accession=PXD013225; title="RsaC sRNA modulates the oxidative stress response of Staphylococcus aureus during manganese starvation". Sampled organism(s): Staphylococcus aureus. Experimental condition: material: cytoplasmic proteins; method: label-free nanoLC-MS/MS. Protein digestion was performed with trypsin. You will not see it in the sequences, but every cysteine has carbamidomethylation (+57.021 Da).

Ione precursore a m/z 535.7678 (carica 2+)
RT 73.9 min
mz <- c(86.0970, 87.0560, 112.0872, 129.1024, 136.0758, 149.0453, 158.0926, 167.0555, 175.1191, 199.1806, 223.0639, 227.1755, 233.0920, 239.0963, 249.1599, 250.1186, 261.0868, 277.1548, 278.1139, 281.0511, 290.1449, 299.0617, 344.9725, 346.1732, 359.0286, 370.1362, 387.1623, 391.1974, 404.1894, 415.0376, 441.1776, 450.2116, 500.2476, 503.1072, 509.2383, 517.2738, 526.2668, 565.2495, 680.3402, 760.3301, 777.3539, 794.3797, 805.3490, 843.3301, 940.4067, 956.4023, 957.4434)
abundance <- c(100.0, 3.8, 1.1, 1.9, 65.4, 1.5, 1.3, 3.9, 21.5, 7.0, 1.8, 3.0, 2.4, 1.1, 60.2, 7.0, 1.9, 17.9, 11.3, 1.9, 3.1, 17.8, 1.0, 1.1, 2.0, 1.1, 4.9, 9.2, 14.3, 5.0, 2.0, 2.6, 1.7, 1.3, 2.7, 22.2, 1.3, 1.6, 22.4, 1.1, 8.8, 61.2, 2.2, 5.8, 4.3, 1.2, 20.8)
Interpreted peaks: 175.1191 = y1, 290.1449 = y2, 404.1894 = y3, 517.2738 = y4, 680.3402 = y5, 794.3797 = y6, 957.4434 = y7, 277.1548 = b2, 391.1974 = b3, 158.0926 = y1-NH3, 387.1623 = y3-NH3, 500.2476 = y4-NH3, 777.3539 = y6-NH3, 249.1599 = a2, 250.1186 = internal YN-CO, 278.1139 = internal YN, 441.1776 = internal YNY, 86.0970 = imm L/I, 87.0560 = imm N, 112.0872 = imm R-NH3, 136.0758 = imm Y
Likeliest peptide: IYNYINDR - 0.99
Modified residues: none | Calculated mass: 1069.5193 Da | Share of listed intensity explained: 85% | Backbone bonds with an ion: 7 of 7 | Protein match: Bacterial non-heme ferritin (ftnA, Q99SZ3) | Protein's organism: Staphylococcus aureus | Neutral mass: 1069.521 Da | Residues whose order the peaks leave open: none